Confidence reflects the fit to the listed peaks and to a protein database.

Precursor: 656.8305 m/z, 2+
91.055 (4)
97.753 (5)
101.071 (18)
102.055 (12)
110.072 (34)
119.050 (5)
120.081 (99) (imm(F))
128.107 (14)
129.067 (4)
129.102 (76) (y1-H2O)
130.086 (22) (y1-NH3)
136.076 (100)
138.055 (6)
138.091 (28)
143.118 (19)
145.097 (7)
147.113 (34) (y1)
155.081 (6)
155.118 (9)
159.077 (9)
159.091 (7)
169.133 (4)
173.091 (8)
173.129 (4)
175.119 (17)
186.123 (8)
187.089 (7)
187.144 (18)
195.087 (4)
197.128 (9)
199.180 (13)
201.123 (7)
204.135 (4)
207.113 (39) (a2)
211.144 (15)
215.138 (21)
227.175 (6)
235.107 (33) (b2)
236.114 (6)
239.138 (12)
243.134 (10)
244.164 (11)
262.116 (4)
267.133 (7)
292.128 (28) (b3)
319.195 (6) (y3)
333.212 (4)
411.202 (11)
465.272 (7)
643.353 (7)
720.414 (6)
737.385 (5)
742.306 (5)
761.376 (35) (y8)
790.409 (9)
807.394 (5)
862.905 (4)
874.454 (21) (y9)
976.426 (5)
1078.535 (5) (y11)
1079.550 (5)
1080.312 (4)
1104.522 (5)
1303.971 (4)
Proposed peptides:
1. SFGFLGGDVNATK | almost certain, 99%
Mods: none; Mass error: +0.4 ppm; Intensity explained: 41%; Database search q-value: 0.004; Observed mass: 1311.646 Da; Residues whose order the peaks leave open: S1-F2, G6-N10, A11-T12

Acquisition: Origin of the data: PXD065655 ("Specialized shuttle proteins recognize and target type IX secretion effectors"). Taxonomy: Flavobacterium johnsoniae. Recorded for this sample: strain: CJ1827 (streptomycin-resistant derivative of ATCC 17061); material: cell lysate; medium: Casitone Yeast Extract (CYE); extract: anti-GFP co-immunoprecipitation after DSSO cross-linking. Digestion enzyme: trypsin. Analysis was carried out on Q Exactive Plus. Charge deconvolution was applied to those fragments whose charge was readable.